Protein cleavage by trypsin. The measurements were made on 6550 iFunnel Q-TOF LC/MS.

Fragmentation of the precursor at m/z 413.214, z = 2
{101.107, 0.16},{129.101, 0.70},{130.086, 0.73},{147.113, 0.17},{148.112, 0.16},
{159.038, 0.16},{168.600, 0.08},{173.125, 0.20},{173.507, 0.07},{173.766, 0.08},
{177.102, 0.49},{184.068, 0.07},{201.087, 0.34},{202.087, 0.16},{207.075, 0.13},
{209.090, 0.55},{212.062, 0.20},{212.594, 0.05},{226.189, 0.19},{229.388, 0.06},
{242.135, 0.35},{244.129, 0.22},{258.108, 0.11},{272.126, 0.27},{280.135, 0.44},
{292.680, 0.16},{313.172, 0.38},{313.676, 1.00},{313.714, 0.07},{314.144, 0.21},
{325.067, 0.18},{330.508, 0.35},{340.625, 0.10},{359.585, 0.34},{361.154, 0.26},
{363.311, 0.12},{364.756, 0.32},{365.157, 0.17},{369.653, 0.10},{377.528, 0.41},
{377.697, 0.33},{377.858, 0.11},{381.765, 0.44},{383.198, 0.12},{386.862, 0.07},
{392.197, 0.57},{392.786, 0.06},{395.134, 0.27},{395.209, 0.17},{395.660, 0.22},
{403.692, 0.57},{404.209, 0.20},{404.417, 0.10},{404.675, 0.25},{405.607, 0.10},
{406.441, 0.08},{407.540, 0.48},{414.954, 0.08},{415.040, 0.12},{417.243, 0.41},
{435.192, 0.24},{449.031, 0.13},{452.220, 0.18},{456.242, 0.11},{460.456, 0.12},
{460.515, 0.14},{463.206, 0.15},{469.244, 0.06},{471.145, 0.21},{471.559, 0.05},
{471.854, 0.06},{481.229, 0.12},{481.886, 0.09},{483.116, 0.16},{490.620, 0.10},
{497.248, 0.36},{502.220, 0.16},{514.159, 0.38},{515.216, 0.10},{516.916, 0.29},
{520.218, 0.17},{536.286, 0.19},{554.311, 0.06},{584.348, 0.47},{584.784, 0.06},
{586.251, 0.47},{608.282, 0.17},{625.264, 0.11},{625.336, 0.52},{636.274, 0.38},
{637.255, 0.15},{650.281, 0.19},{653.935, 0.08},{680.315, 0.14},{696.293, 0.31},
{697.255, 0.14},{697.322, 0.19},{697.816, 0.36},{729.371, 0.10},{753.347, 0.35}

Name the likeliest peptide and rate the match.
AEAHAQAK
Confidence in the match: firm, 98%
Alternatives: none close

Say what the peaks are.
imm. K (101.11); y1-H2O (129.10); y1-NH3 (130.09); y1 (147.11); b2 (201.09); a3 (244.13); b3 (272.13); y6++ (313.17); y7++ (377.70); parent-H2O++ (404.21); y4 (417.24); y5 (554.31); b6 (608.28); y6 (625.34)

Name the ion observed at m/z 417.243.
m/z 417.243 is y4: the last 4 residues (AQAK), charge 1+.